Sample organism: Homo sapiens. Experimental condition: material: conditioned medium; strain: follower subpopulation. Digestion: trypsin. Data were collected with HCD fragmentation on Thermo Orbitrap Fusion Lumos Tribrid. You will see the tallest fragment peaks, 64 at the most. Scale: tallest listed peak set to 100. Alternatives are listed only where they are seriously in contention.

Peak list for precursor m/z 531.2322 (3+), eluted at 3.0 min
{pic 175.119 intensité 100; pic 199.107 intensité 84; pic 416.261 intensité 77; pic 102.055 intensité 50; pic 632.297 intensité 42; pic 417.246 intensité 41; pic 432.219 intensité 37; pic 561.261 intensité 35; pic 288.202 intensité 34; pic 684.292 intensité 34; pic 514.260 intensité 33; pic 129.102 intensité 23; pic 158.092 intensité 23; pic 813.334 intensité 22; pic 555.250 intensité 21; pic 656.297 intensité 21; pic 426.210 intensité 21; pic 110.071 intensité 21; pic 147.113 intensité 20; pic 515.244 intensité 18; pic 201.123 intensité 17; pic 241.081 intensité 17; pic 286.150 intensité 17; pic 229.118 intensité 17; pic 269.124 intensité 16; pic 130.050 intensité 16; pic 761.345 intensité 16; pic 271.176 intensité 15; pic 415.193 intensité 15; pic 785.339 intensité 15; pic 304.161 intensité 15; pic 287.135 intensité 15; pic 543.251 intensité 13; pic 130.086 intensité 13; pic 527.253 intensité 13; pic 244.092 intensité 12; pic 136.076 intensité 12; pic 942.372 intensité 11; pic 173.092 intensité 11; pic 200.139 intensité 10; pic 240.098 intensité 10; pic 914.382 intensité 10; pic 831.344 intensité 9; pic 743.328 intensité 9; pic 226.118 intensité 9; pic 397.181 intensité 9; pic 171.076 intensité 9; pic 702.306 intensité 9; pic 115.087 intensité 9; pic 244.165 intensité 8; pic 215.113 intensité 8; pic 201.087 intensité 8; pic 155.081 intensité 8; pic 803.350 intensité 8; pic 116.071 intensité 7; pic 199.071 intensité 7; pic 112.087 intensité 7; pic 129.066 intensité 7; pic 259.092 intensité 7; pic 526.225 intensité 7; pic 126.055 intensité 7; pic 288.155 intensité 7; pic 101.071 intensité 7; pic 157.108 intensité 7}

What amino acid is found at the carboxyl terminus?
R = arginine.

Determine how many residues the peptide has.
Residue count: 13.

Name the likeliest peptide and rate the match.
#1 ESAREEEEAEQER (0.99)

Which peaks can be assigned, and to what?
y1 at 175.119, y2 at 304.161, y3 at 432.219, y4 at 561.261, y5 at 632.297, y6 at 761.345, b5^2 at 287.135, b6 at 702.306, b7 at 831.344, y1-H2O at 157.108, y1-NH3 at 158.092, y2-H2O at 286.150, y3-NH3 at 415.193, y4-H2O at 543.251, y6-H2O at 743.328, b2-H2O at 199.071, b4-H2O at 426.210, b5-H2O at 555.250, b6-H2O at 684.292, b7-H2O at 813.334, b8-H2O at 942.372, a1 at 102.055, a7 at 803.350, int. EA-CO at 173.092, int. EA at 201.087, int. EE-H2O at 241.081, int. EE at 259.092, imm. Q at 101.071, imm. R-NH3 at 112.087

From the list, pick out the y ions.
y1, y2, y3, y4, y5 and y6.

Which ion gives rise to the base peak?
Peak at m/z 175.119, assigned y1: the last residue (R), charge 1+.

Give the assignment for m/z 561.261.
m/z 561.261 is y4: the last 4 residues (EQER), charge 1+.

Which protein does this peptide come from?
Neurosecretory protein VGF (VGF, O15240), residues 359 to 371.